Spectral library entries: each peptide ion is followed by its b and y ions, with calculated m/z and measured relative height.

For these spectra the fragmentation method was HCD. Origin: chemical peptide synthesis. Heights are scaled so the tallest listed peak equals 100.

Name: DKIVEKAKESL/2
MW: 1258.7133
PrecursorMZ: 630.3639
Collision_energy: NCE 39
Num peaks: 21
132.102 22 y1
219.134 25 y2
244.129 100 b2
293.166 3 b5^2+
348.177 3 y3
357.213 79 b3
452.261 4 y8^2+
456.282 13 b4
476.271 39 y4
508.803 3 y9^2+
521.301 4 b9^2+
547.309 26 y5
564.817 3 b10^2+
572.850 4 y10^2+
585.324 4 b5
675.404 27 y6
713.419 3 b6
784.456 4 b7
804.446 22 y7
903.515 35 y8
1016.599 9 y9

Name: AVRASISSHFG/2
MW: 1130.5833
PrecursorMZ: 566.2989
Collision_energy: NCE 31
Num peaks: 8
223.108 21 y2
360.167 14 y3
455.249 100 b9^2+
528.783 34 b10^2+
598.367 10 b6
685.399 14 b7
772.431 90 b8
909.490 21 b9

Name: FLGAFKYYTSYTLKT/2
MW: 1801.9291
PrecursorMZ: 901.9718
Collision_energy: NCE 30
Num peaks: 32
120.066 3 y1
248.160 100 y2
261.160 44 b2
318.181 60 b3
389.218 44 b4
462.292 19 y4
536.287 18 b5
625.356 6 y5
634.332 4 y10^2+
664.382 11 b6
671.329 3 b11^2+
707.866 7 y11^2+
712.388 10 y6
721.853 11 b12^2+
743.385 2 y12^2+
771.896 25 y13^2+
778.395 4 b13^2+
813.435 13 y7
827.445 27 b7
828.438 24 y14^2+
842.443 3 b14^2+
976.499 18 y8
990.508 18 b8
1091.556 14 b9
1139.562 32 y9
1178.588 14 b10
1267.657 21 y10
1341.651 10 b11
1414.725 18 y11
1442.699 19 b12
1542.784 11 y13
1555.783 14 b13